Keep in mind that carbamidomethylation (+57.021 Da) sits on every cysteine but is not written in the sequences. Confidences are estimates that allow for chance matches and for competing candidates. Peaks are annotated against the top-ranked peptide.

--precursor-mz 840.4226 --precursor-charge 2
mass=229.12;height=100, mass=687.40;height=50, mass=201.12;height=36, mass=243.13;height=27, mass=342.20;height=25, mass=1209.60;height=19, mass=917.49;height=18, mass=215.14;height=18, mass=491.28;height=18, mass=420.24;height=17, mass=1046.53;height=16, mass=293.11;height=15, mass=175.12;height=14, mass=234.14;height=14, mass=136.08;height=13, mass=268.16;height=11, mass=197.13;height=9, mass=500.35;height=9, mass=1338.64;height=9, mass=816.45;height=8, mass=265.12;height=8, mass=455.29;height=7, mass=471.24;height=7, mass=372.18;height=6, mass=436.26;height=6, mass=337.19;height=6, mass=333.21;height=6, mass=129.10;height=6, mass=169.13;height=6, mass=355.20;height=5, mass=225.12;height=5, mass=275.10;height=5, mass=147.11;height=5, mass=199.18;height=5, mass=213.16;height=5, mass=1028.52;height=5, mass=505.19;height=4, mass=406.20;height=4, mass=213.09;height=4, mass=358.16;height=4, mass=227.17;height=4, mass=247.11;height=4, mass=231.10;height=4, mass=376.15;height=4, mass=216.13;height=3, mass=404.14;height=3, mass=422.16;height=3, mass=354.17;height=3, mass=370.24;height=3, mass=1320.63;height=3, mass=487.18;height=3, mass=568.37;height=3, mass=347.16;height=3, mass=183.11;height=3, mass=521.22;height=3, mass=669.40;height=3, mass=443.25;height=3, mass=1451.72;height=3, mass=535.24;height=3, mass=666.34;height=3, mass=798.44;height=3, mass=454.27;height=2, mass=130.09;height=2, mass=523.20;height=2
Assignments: y1 = 147.11, y2 = 234.14, y3 = 333.21, y4 = 420.24, y5 = 491.28, y7 = 687.40, y8 = 816.45, y9 = 917.49, y10 = 1046.53, y11 = 1209.60, y12 = 1338.64, y13 = 1451.72, b2 = 229.12, b3 = 342.20, b4 = 471.24, y1-H2O = 129.10, y1-NH3 = 130.09, y2-H2O = 216.13, y7-H2O = 669.40, y8-H2O = 798.44, y10-H2O = 1028.52, y12-H2O = 1320.63, a2 = 201.12, a4 = 443.25, int. PV-CO = 169.13, int. PV = 197.13, int. ET-H2O = 213.09, int. EI-CO = 215.14, int. EI-H2O = 225.12, int. ET = 231.10, int. EI = 243.13, int. EY-CO = 265.12, int. PVA = 268.16, int. EY-H2O = 275.10, int. EY = 293.11, int. EIE-H2O = 354.17, int. PVAS = 355.20, int. EIE = 372.18, int. EYE-H2O = 404.14, int. IEY = 406.20, int. EYE = 422.16, int. PVASV = 454.27, int. EYET = 523.20, int. EIEY = 535.24, immonium Y = 136.08
Rank 1: VEIEYETEPVASVSK - 99%
PTMs: none | Error: +0.3 ppm | Share of listed intensity explained: 85% | Bond coverage: 12 of 14 | Measured neutral mass: 1678.831 Da

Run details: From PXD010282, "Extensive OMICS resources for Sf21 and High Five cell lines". The study covers Spodoptera frugiperda and Trichoplusia ni. Experimental condition: strain: Sf21; material: cells; extract: tryptic peptides, high pH reversed-phase prefractionated; method: MaxQuant Andromeda peak list, HCD FTMS. Proteolytic enzyme: trypsin. Where isotope peaks gave a fragment's charge, it was converted to its singly charged m/z.